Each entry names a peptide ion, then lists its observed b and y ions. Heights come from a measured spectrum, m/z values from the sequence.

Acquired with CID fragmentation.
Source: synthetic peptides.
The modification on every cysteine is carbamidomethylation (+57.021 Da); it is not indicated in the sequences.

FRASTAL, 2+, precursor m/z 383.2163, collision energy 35
132.102 30 y1
203.139 8 y2
231.627 1 b4^2
282.150 1 b5^2
304.177 11 b2
304.187 11 y3
317.669 13 b6^2
391.219 1 y4
462.246 7 b4
462.256 7 y5
563.294 12 b5
618.357 1 y6
634.331 100 b6

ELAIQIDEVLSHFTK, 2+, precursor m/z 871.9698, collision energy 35
243.134 1 b2
248.160 1 y2
314.171 13 b3
395.229 15 y3
416.240 1 y7^2
427.255 8 b4
532.288 18 y4
538.275 10 y9^2
555.314 12 b5
594.817 1 y10^2
619.320 53 y5
658.846 18 y11^2
668.398 9 b6
715.388 28 y12^2
732.404 40 y6
748.393 1 b13^2
750.906 56 y13^2
783.425 10 b7
798.917 3 b14^2
807.448 12 y14^2
831.472 25 y7
912.467 5 b8
960.515 38 y8
1011.536 15 b9
1075.542 100 y9
1124.620 8 b10
1188.626 79 y10
1211.652 5 b11
1316.684 66 y11
1348.711 7 b12
1429.769 10 y12
1495.779 7 b13
1500.806 5 y13
1596.827 6 b14
1613.890 1 y14

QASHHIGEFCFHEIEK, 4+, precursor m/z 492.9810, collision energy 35
147.113 4 y1
195.123 1 y3^2
200.103 1 b2
219.118 1 y5^3
225.450 1 b6^3
244.458 1 b7^3
268.141 1 y6^3
276.155 2 y2
281.130 1 b5^2
287.135 1 b3
287.472 1 b8^3
321.485 1 y7^3
336.495 1 b9^3
337.672 2 b6^2
370.508 1 y8^3
389.239 5 y3
413.522 1 y9^3
424.194 1 b4
430.704 1 b8^2
438.861 1 b11^3
470.224 23 y11^3
481.724 3 y7^2
484.547 38 b12^3
504.238 4 b9^2
518.282 9 y4
527.561 1 b13^3
555.258 11 y8^2
561.253 5 b5
561.596 5 y13^3
584.254 1 b10^2
614.286 5 y15^3
619.779 6 y9^2
648.290 100 y10^2
655.341 6 y5
657.788 2 b11^2
674.337 1 b6
704.832 31 y11^2
726.317 1 b12^2
773.361 2 y12^2
790.839 1 b13^2
802.409 3 y6
847.381 1 b14^2
860.401 1 b8
885.407 1 y14^2
962.440 1 y7
1109.508 1 y8
1167.500 1 b10
1238.551 1 y9
1295.573 1 y10

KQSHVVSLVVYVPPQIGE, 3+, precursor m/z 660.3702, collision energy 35
205.082 4 y2
241.130 1 b4^2
257.161 1 b2
290.664 1 b5^2
318.166 6 y3
340.198 1 b6^2
344.193 1 b3
440.256 5 b8^2
446.225 1 y4
481.252 2 b4
489.790 31 b9^2
539.324 44 b10^2
543.277 2 y5
580.320 2 b5
620.856 42 b11^2
640.330 100 y6
670.390 51 b12^2
679.389 4 b6
718.917 5 b13^2
739.398 15 y7
766.421 2 b7
767.443 4 b14^2
818.459 1 y15^2
831.472 95 b15^2
879.505 3 b8
888.014 74 b16^2
902.462 11 y8
916.525 68 b17^2
926.004 5 y17^2
978.573 3 b9
1001.530 7 y9
1077.641 3 b10
1100.599 2 y10
1213.683 1 y11
1240.705 1 b11
1300.715 1 y12
1339.773 2 b12
1399.783 1 y13

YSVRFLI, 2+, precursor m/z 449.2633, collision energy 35
132.102 10 y1
245.186 5 y2
251.103 25 b2
253.640 1 b4^2
324.216 1 y5^2
327.174 1 b5^2
350.171 1 b3
367.732 1 y6^2
383.716 57 b6^2
392.254 5 y3
506.272 15 b4
548.355 20 y4
647.424 61 y5
653.341 11 b5
734.456 19 y6
766.425 100 b6

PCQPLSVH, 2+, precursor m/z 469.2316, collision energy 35
156.077 35 y1
228.134 1 y4^2
255.145 11 y2
258.091 51 b2
340.690 1 y6^2
342.177 21 y3
386.149 64 b3
420.705 18 y7^2
455.261 4 y4
483.202 1 b4
552.314 100 y5
596.286 18 b5
680.373 22 y6
683.318 10 b6
782.387 24 b7
840.403 16 y7

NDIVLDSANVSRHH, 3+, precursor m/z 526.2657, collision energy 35
156.077 1 y1
225.122 1 y3^2
230.077 11 b2
268.638 1 y4^2
293.136 1 y2
318.172 1 y5^2
343.161 30 b3
375.194 1 y6^2
410.712 1 y7^2
442.230 8 b4
449.237 1 y3
454.228 5 y8^2
511.742 11 y9^2
536.269 1 y4
555.314 1 b5
568.284 41 y10^2
617.818 75 y11^2
635.337 1 y5
642.831 1 b12^2
670.341 1 b6
674.360 100 y12^2
711.360 2 b13^2
731.873 9 y13^2
749.380 1 y6
757.373 1 b7
820.417 1 y7
828.410 1 b8
907.449 1 y8
942.453 1 b9
1022.476 1 y9
1041.521 1 b10
1128.553 1 b11
1135.560 1 y10

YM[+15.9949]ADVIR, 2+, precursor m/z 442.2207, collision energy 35
175.119 3 y1
288.203 4 y2
311.106 22 b2
360.689 5 y6^2
382.143 5 b3
387.271 6 y3
497.170 3 b4
502.298 11 y4
573.336 100 y5
596.238 2 b5
709.323 2 b6
720.371 8 y6

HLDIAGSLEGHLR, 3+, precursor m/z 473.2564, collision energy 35
175.119 7 y1
213.135 6 y3^2
240.134 1 b4^2
241.645 12 y4^2
251.150 26 b2
275.653 5 b5^2
288.203 17 y2
304.164 3 b6^2
306.167 11 y5^2
347.680 14 b7^2
362.709 17 y6^2
366.177 8 b3
404.222 2 b8^2
406.225 16 y7^2
425.262 23 y3
434.735 16 y8^2
479.261 13 b4
482.283 100 y4
497.254 1 b10^2
526.796 18 y10^2
550.298 19 b5
565.783 21 b11^2
584.309 44 y11^2
607.320 22 b6
611.326 100 y5
622.325 14 b12^2
640.852 24 y12^2
694.352 48 b7
724.410 16 y6
807.436 16 b8
811.442 5 y7
868.464 11 y8
936.479 4 b9
939.501 5 y9
993.500 4 b10
1052.585 1 y10

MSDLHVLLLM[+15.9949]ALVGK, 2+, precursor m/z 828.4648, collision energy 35
303.203 10 y3
334.107 5 b3
374.225 1 y7^2
416.287 4 y4
430.767 1 y8^2
447.191 2 b4
455.247 1 b8^2
487.309 7 y9^2
487.324 7 y5
584.250 26 b5
585.307 5 b10^2
605.373 20 y11^2
620.825 8 b11^2
634.359 13 y6
661.915 19 y12^2
677.367 4 b12^2
683.318 58 b6
719.429 6 y13^2
726.901 1 b13^2
747.443 25 y7
755.412 2 b14^2
762.945 4 y14^2
796.402 100 b7
860.527 26 y8
909.486 38 b8
973.611 75 y9
1022.570 17 b9
1072.680 39 y10
1169.606 7 b10
1209.739 17 y11
1240.643 8 b11
1322.823 1 y12
1353.727 16 b12
1437.850 1 y13
1452.795 18 b13
1509.817 2 b14
1524.882 1 y14

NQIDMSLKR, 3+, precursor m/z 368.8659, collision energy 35
152.111 1 y2^2
175.119 1 y1
243.109 23 b2
252.169 2 y4^2
303.214 1 y2
317.689 28 y5^2
356.193 3 b3
375.202 28 y6^2
416.298 1 y3
431.744 100 y7^2
465.739 1 b8^2
471.220 5 b4
495.774 10 y8^2
503.330 3 y4
602.260 1 b5
634.370 1 y5
689.292 1 b6
749.397 1 y6
802.376 1 b7

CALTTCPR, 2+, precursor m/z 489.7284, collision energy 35
175.119 3 y1
232.075 36 b2
267.129 1 y4^2
272.172 15 y2
345.159 73 b3
374.195 3 y6^2
432.202 24 y3
446.207 23 b4
533.250 48 y4
547.254 5 b5
634.298 100 y5
707.285 5 b6
747.382 91 y6
804.338 5 b7
818.419 3 y7

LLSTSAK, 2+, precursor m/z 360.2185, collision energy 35
147.113 25 y1
218.150 10 y2
227.175 97 b2
247.134 21 y5^2
305.182 2 y3
314.207 28 b3
406.230 3 y4
415.255 8 b4
493.262 100 y5
502.287 8 b5
573.324 13 b6
606.346 23 y6